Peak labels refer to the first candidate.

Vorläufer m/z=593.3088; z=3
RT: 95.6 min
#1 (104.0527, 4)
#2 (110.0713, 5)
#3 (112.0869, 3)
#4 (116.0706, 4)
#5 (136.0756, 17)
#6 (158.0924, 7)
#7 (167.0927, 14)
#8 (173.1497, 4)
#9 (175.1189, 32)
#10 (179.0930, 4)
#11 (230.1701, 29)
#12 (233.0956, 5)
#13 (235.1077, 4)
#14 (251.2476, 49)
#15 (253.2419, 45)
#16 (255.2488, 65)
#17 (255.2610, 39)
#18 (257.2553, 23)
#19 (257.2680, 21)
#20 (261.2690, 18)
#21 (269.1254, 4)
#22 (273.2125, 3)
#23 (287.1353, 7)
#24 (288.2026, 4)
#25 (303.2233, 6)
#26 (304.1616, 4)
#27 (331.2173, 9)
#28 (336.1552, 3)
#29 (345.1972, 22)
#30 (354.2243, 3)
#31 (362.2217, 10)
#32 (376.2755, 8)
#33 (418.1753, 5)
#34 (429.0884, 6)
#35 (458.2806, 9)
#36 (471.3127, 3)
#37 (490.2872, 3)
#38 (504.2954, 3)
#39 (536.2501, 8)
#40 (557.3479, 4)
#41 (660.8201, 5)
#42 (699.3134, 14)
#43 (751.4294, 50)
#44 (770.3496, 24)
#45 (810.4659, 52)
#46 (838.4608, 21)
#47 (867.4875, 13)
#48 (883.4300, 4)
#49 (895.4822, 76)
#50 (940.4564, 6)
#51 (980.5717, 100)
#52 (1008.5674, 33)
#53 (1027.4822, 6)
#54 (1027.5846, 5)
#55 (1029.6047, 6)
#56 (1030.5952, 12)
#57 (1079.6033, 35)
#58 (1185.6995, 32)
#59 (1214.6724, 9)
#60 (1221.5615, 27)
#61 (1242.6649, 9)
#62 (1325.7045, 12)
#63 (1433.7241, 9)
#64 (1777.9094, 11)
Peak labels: {"104.0527": "Imm-M", "110.0713": "Imm-H", "112.0869": "Imm-R-17", "136.0756": "Imm-Y", "158.0924": "y(1)-17", "175.1189": "y(1)", "230.1701": "cleaved tag", "233.0956": "int TM", "235.1077": "int AY", "287.1353": "y(2)-17", "304.1616": "y(2)", "336.1552": "int AYT", "345.1972": "b(1)", "418.1753": "y(3)-17", "458.2806": "b(2)", "536.2501": "y(4)", "557.3479": "b(3)", "660.8201": "y(11)^2", "699.3134": "y(5)", "751.4294": "b(4)", "770.3496": "y(6)", "810.4659": "a(5)", "838.4608": "b(5)", "867.4875": "a(6)", "883.4300": "y(7)", "895.4822": "b(6)", "940.4564": "y(8)", "980.5717": "a(7)", "1008.5674": "b(7)", "1027.4822": "y(9)", "1079.6033": "b(8)", "1214.6724": "a(9)", "1221.5615": "y(10)", "1242.6649": "b(9)", "1325.7045": "b(10)-18", "1433.7241": "y(12)", "1777.9094": "p"}
Possible identities:
  [TMT6plex]-DIVH[Carbamidomethyl]SGLAYTMER (high, 90%)
Modified residues: a TMT 6/10/11-plex tag on the N-terminus and carbamidomethylation on H4
Molecular formula: C74[13C]4H125N20[15N]O24S
Precursor mass error: +0.8 ppm
Order taken from the database: T10-M11

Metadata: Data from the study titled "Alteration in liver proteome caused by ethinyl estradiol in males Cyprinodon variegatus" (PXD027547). The specimen is from Cyprinodon variegatus. Recorded for this sample: run type: fraction series; material: liver; sex: male; TMT mix: 5 ethinyl estradiol 100 ng/L pools and 5 solvent control (DMSO) pools; time: 7 days exposure. Proteins were digested with trypsin. Which instrument? LTQ Orbitrap Elite.